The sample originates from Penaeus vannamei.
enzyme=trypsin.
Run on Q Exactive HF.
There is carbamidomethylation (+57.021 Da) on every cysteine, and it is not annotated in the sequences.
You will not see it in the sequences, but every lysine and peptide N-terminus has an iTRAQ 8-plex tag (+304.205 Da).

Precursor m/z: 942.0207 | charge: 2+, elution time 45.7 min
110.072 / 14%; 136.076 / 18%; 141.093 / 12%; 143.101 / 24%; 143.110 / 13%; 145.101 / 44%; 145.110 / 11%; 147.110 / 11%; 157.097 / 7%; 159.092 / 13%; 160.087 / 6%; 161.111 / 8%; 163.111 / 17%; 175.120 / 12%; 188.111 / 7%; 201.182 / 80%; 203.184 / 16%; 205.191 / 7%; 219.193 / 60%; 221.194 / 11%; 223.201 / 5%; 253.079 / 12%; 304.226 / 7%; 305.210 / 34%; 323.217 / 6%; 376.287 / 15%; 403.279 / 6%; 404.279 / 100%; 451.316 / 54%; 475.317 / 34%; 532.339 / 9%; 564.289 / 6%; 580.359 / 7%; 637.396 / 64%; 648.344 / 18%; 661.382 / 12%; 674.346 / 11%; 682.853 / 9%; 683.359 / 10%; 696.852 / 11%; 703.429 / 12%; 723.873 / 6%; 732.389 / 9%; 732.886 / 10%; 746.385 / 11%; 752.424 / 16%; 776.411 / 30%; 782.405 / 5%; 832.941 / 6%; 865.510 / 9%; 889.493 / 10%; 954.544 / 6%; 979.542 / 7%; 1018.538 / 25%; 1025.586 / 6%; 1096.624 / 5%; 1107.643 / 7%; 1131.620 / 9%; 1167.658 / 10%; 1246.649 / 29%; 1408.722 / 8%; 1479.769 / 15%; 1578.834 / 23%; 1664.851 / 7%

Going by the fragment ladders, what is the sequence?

The precursor's neutral mass is 1882.027 Da, given m/z 942.0207 and charge 2+.

We read the y series from the C-terminus, starting from water plus a proton (19.018):
y1 451.316: +432.298 = K(+304.21)
y2 637.396: +186.080 = W
y3 752.424: +115.028 = D
y4 865.510: +113.086 = L/I
y6 1107.643: +242.133 = maybe E + L/I; order not shown
y? 1408.722: +301.079 = a gap, not read here
y? 1479.769: +71.047 = A
Subtract the last y ion from the whole peptide (MH+): 403.27 = V with the terminal +304.21

b series (read from the N-terminus; start 1.007, a proton):
b1 404.279: +403.272 = V with the terminal +304.21
b2 475.317: +71.038 = A
b3 532.339: +57.022 = G
b4 661.382: +129.043 = E
b5 776.411: +115.029 = D
b6 889.493: +113.082 = L/I
b7 1018.538: +129.045 = E
b8 1131.620: +113.082 = L/I
b9 1246.649: +115.029 = D
From the last b ion to the whole peptide (MH+, less water): 618.37 = maybe K(+304.21) + W; order not shown

The spectrum is assigned to VAGEDLEIDWK, calculated mass 1882.030 Da. These steps cannot tell L from I.

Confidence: almost certain, 99%
Identified fragments: Imm-W 159.092; a1 376.287; b1 404.279; y1 451.316; b2 475.317; b3 532.339; y2 637.396; b4 661.382; y3 752.424; b5 776.411; y4 865.510; b6 889.493; b7 1018.538; y6 1107.643; b8 1131.620; b9 1246.649; y9 1408.722; y10 1479.769